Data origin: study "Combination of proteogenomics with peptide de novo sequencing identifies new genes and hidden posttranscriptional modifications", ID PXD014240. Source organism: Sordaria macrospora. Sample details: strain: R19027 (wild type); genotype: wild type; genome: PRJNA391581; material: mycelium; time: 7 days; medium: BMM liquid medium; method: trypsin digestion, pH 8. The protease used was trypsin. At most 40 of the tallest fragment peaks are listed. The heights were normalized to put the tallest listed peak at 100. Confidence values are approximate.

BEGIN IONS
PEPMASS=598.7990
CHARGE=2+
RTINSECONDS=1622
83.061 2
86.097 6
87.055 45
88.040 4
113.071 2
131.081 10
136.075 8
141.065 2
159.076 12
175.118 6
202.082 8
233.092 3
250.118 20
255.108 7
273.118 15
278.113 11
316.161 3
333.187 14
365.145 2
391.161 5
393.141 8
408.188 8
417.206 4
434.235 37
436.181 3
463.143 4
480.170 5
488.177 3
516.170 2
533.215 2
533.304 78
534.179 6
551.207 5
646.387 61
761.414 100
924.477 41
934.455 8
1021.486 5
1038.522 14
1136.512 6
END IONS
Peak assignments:
ion	m/z
y7	761.414
y5	533.304
y6	646.387
imm N	87.055
y8	924.477
y4	434.235
internal NY-CO	250.118
b3	273.118
y3	333.187
y9	1038.522
b2	159.076
internal NY	278.113
a2	131.081
internal NYD	393.141
imm Y	136.075
internal SN	202.082
a4	408.188
b3-H2O	255.108
b5-NH3	534.179
y1	175.118
imm L/I	86.097
y9-NH3	1021.486
b5	551.207
internal SNYD	480.170
y4-NH3	417.206
imm D	88.040
y3-NH3	316.161
b4	436.181
b2-H2O	141.065
internal SNY	365.145
Best match: ASNYDIVTGTR
Match probability: 0.99
Modified residues: none
Calculated monoisotopic mass: 1195.5833 Da
Explained intensity: 93%
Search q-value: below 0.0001
Observed mass: 1195.583 Da